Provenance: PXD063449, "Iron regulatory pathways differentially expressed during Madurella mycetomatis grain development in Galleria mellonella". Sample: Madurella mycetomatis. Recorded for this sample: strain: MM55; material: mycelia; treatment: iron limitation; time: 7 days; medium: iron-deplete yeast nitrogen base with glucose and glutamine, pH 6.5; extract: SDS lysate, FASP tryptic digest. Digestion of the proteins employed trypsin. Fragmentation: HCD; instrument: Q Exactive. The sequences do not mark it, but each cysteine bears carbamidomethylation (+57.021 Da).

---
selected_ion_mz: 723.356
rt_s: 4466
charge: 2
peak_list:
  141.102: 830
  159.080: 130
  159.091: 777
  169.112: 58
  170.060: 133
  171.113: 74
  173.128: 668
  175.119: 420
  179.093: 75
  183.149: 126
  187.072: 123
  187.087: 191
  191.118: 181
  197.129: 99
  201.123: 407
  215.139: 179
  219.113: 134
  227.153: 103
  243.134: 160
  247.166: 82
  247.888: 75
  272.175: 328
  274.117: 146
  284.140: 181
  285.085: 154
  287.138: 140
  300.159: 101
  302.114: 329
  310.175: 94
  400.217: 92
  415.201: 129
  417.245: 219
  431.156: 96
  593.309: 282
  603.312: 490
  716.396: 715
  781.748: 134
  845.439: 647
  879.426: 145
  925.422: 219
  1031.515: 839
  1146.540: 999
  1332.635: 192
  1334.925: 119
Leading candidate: IWDWELGELER (high, 99%)
Chemical formula: C67H96N16O20 | Matched intensity: 61% | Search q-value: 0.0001 | From protein: Nuclear distribution protein PAC1 (PAC1, A0A175WE61) | Residues: 140-150 | Protein's organism: Madurella mycetomatis | Measured neutral mass: 1444.697 Da | Residues whose order the peaks leave open: G7-E8, L9-E10
Marked peaks:
159.091	immonium W
171.113	int(LG)
175.119	y1
187.072	int(GE)
215.139	int(EL-CO)
243.134	int(EL)
272.175	a2
274.117	int(WD-CO)
287.138	y2-NH3
300.159	int(ELG)
302.114	int(WD)
400.217	y3-NH3
415.201	b3
417.245	y3
431.156	int(DWE)
603.312	y5
716.396	y6
845.439	y7
1031.515	y8
1146.540	y9
1332.635	y10